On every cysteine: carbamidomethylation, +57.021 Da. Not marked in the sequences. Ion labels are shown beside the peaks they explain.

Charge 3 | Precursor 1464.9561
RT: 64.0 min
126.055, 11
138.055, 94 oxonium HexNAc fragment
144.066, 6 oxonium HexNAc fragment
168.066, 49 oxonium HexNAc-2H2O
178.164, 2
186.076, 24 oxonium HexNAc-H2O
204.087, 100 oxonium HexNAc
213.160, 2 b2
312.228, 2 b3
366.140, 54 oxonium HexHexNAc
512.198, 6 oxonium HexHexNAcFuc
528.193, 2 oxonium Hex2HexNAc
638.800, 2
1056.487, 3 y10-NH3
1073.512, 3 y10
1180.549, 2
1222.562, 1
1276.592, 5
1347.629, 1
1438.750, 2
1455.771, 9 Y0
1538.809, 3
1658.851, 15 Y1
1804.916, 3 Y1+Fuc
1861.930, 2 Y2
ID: VLVAPPSEEANTTK carrying about 2936 Da of N-glycan of unsettled composition, taking the precursor as the M+1 isotope peak
Match confidence: 90%
Observed mass: 4391.846 Da

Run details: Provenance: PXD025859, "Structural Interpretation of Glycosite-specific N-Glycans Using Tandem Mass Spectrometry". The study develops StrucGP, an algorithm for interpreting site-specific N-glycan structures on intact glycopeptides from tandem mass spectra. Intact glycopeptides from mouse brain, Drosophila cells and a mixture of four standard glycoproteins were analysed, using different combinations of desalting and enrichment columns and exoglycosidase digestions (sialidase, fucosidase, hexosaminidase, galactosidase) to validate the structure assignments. Sample details: organism: Mus musculus; material: brain; treatment: untreated; extract: C18 desalting, MAX then HILIC glycopeptide enrichment. Protease: trypsin. The measurements used Orbitrap Fusion Lumos as the mass spectrometer and HCD for fragmentation.